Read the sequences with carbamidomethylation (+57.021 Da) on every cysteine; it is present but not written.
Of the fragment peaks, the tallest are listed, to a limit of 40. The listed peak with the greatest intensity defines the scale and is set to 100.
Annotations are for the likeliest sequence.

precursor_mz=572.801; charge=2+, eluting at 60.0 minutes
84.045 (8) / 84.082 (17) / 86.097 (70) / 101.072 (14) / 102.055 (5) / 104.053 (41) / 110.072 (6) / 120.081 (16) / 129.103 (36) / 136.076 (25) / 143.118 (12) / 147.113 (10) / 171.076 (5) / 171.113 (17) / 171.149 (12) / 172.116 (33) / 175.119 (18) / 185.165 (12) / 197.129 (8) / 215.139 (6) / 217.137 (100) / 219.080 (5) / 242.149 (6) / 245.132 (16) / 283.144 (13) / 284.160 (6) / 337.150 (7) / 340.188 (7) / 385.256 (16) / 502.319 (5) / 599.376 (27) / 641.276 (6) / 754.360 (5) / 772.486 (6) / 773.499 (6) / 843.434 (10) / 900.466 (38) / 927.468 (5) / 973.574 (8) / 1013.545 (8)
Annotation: y1+ (147.113); y4+ (502.319); y5+ (599.376); y7+ (843.434); y8+ (900.466); y9+ (1013.545); b2+ (245.132); y1-H2O+ (129.103); a2+ (217.137); internal LG-CO (143.118); internal LG (171.113); internal PEL (340.188); E-H2O immonium (84.045); K-NH3 immonium (84.082); L/I immonium (86.097); E immonium (102.055); M immonium (104.053)
Interpretation: MLGEDPELLK
Estimated confidence: 0.99
Modified residues: none; Molecular formula: C50H85N11O17S; Theoretical neutral mass: 1143.5846 Da; Intensity explained: 64%; Bonds covered: 6 of 9; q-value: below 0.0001; Neutral mass: 1143.587 Da; Order taken from the database: E4-D5, E7-L9

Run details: Species sampled: Paracoccus denitrificans PD1222. Sample details: strain: PD1222; material: cells; time: mid-exponential phase; extract: SDS lysate, tryptic peptides (SP3). Protease: trypsin. Instrument of acquisition: Q Exactive.